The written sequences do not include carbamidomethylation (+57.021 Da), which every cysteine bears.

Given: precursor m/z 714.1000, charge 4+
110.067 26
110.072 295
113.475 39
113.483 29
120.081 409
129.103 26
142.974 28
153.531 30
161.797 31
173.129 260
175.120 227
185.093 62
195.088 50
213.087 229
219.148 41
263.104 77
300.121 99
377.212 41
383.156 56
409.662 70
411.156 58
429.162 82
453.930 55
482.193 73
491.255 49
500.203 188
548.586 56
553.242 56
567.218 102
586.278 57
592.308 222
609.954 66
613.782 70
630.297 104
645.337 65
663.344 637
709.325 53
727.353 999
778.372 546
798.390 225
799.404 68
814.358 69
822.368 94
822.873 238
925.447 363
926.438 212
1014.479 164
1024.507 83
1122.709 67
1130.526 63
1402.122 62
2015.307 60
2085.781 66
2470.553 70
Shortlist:
- LKDVHNYLSHEEGHVAVFDATNTTR - 90%
Modified residues: none; Calculated mass: 2852.3842 Da; Protein: 6-phosphofructo-2-kinase/fructose-2,6-bisphosphatase 1 (PFKFB1, P16118); Position in protein: 113-137; Protein's organism: Homo sapiens; Order not shown by the fragments: L1-A16
Fragment annotation:
y6 663.344
y7 778.372
imm(F) 120.081
y8 925.447
imm(H) 110.072
y1 175.120
y5 592.308
y9 1024.507
y6-H2O 645.337
y4 491.255
y3 377.212

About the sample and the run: The sample was obtained from Homo sapiens. Method used for fragmentation: HCD.